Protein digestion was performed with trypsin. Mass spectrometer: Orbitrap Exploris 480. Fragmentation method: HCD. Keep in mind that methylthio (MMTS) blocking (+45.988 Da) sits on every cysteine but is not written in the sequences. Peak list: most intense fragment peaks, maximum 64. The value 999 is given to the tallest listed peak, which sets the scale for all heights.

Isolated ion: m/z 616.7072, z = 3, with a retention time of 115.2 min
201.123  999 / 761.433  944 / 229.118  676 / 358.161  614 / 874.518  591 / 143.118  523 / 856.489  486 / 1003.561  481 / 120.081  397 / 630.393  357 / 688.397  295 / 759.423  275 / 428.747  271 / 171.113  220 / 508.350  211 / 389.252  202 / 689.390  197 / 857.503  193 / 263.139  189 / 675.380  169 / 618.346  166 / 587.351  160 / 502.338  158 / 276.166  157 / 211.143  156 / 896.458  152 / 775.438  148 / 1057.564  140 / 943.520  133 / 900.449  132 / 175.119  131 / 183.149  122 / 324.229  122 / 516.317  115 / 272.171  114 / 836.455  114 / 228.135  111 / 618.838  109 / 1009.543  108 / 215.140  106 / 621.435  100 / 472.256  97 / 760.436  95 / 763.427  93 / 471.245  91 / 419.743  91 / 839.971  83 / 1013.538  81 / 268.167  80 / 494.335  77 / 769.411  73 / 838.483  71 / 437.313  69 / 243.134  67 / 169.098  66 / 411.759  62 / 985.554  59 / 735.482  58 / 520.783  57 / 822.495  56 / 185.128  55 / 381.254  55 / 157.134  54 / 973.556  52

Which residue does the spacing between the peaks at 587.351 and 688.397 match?
With a residue mass of 101.048, threonine (T) matches the gap of 101.046.

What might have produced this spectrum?
#1 GLPLILAINSPATAEVIR	confident

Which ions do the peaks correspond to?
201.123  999 n/a / 761.433  944 n/a / 229.118  676 n/a / 358.161  614 n/a / 874.518  591 n/a / 143.118  523 a2 / 856.489  486 y8 / 1003.561  481 n/a / 120.081  397 n/a / 630.393  357 n/a / 688.397  295 y6 / 759.423  275 n/a / 428.747  271 y8 2+ / 171.113  220 b2 / 508.350  211 internal-PLILA / 389.252  202 n/a / 689.390  197 n/a / 857.503  193 n/a / 263.139  189 n/a / 675.380  169 n/a / 618.346  166 n/a / 587.351  160 y5 / 502.338  158 n/a / 276.166  157 n/a / 211.143  156 n/a / 896.458  152 n/a / 775.438  148 n/a / 1057.564  140 y10 / 943.520  133 y9 / 900.449  132 n/a / 175.119  131 y1 / 183.149  122 n/a / 324.229  122 internal-LPL / 516.317  115 y4 / 272.171  114 n/a / 836.455  114 n/a / 228.135  111 n/a / 618.838  109 n/a / 1009.543  108 n/a / 215.140  106 n/a / 621.435  100 internal-PLILAI / 472.256  97 n/a / 760.436  95 n/a / 763.427  93 n/a / 471.245  91 n/a / 419.743  91 y8-H2O 2+ / 839.971  83 n/a / 1013.538  81 n/a / 268.167  80 b3 / 494.335  77 b5 / 769.411  73 n/a / 838.483  71 y8-H2O / 437.313  69 internal-LPLI / 243.134  67 n/a / 169.098  66 n/a / 411.759  62 n/a / 985.554  59 n/a / 735.482  58 n/a / 520.783  57 n/a / 822.495  56 n/a / 185.128  55 n/a / 381.254  55 b4 / 157.134  54 n/a / 973.556  52 n/a
Probably mixed in: DLEIMQILTR (2+), giving b2 229.12, y2 276.17, b3 358.16, y3 389.25, b4 471.25, y4 502.34, y5 630.39, y6 761.43, y7 874.52, y8 1003.56